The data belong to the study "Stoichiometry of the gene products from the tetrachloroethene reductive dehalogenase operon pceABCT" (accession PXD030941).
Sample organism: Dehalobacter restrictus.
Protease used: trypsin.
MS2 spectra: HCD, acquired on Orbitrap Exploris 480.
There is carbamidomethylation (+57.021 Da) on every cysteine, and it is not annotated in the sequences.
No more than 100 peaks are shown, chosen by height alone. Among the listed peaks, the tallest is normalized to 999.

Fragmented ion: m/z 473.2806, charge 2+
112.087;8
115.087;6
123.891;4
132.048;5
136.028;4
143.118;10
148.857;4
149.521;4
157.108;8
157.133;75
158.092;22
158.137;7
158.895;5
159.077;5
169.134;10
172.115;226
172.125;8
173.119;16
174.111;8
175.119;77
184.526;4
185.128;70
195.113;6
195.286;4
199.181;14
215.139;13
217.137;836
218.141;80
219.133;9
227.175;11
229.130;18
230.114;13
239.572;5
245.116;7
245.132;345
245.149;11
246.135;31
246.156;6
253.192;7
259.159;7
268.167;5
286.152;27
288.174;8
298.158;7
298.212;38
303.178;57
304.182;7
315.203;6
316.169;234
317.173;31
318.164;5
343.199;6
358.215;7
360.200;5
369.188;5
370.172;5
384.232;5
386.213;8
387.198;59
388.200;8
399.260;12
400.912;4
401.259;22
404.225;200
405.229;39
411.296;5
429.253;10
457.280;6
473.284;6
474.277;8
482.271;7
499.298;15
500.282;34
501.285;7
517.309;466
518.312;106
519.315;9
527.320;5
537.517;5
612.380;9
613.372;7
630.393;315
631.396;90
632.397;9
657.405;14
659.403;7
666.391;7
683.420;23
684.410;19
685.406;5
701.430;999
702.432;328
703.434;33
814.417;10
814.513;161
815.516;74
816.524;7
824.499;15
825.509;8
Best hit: MLAILTGAR (0.99)
PTMs: none | Formula: C41H76N12O11S | Calculated monoisotopic mass: 944.5477 Da | Precursor error: -1.1 ppm | Intensity explained: 91% | From protein: Nicotinate-nucleotide--dimethylbenzimidazole phosphoribosyltransferase (cobT, A0A857DIK5) | Location: 170-178 | Taxon: Dehalobacter restrictus | Peptide ends: one end was not made by the enzyme | Order not fixed by the main ion series: none
Assignments: 701.43 y(7)+, 217.14 a(2)+, 517.31 y(5)+, 245.13 b(2)+, 702.43 y(7)+ iso1, 630.39 y(6)+, 316.17 b(3)+, 404.23 y(4)+, 814.51 y(8)+, 518.31 y(5)+ iso1, 631.40 y(6)+ iso1, 218.14 a(2)+ iso1, 175.12 y(1)+, 157.13 int(LA-CO), 815.52 y(8)+ iso1, 185.13 int(LA), 387.20 y(4)-NH3+, 303.18 y(3)+, 405.23 y(4)+ iso1, 298.21 int(LAI), 500.28 y(5)-NH3+, 703.43 y(7)+ iso2, 246.14 b(2)+ iso1, 317.17 b(3)+ iso1, 286.15 y(3)-NH3+, 683.42 y(7)-H2O+, 401.26 a(4)+, 158.09 y(1)-NH3+, 684.41 y(7)-NH3+, 229.13 y(2)-NH3+, 499.30 y(5)-H2O+, 199.18 int(IL-CO), 230.11 int(TGA), 215.14 int(LT), 399.26 int(AILT), 227.18 int(IL), 429.25 b(4)+, 612.38 y(6)-H2O+, 519.32 y(5)+ iso2, 632.40 y(6)+ iso2, 288.17 a(3)+, 386.21 y(4)-H2O+, 157.11 y(1)-H2O+, 112.09 imm. R-NH3, 388.20 y(4)-NH3+ iso1, 816.52 y(8)+ iso2, 158.14 int(LA-CO) iso1, 501.29 y(5)-NH3+ iso1, 259.16 y(5)++, 298.16 b(3)-H2O+, 304.18 y(3)+ iso1, 613.37 y(6)-NH3+, 246.16 y(2)+, 473.28 p++, 343.20 int(LTGA), 159.08 int(TG), 411.30 int(LAIL)